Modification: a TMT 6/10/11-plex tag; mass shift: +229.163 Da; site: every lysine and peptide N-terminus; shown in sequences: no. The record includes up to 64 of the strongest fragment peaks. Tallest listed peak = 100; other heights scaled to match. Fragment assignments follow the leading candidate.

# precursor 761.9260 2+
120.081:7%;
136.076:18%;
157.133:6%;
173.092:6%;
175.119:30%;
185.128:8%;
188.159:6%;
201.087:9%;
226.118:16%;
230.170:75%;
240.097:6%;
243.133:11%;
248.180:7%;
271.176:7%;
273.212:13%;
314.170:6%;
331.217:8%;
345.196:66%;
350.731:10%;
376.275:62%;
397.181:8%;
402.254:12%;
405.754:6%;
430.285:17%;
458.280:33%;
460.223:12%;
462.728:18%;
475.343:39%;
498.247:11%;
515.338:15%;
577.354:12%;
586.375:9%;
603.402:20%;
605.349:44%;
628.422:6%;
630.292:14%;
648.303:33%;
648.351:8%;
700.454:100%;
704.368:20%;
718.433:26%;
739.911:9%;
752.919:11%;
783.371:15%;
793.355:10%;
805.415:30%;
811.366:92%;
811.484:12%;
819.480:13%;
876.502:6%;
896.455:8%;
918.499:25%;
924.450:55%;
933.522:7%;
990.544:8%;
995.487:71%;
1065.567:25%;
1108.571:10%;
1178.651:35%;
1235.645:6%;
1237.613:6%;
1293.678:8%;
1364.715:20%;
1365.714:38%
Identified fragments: 175.119 [y1] | 704.368 [y8] | 805.415 [y9] | 918.499 [y10] | 1065.567 [y11] | 1178.651 [y12] | 345.196 [b1] | 458.280 [b2] | 605.349 [b3] | 718.433 [b4] | 819.480 [b5] | 876.502 [b6] | 933.522 [b7] | 990.544 [b8] | 1235.645 [b11] | 271.176 [y2-NH3] | 430.285 [a2] | 577.354 [a3] | 752.919 [precursor-H2O++] | 120.081 [immonium F] | 230.170 [intact tag]
ID: DLFLTGGGTGSIR
Certainty: high, 99%
Alternatives: none found
Chemical formula: C64[13C]4H112N17[15N]O21
Calculated monoisotopic mass: 1521.8354 Da
Precursor mass error: +1.3 ppm
Share of listed intensity explained: 37%
Bonds covered: 10 of 12
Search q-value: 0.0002
Precursor neutral mass: 1521.837 Da
Order taken from the database: T9-S11

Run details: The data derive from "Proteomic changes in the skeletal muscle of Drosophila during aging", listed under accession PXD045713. Sampled organism(s): Drosophila melanogaster. Recorded for this sample: run type: fraction series; strain: w1118; material: thorax (skeletal muscle), male; mixed conditions: age 1 week and 8 weeks; fraction: 1. Enzyme used for proteolysis: trypsin. Instrument used: Orbitrap Fusion. Fragmentation used: HCD.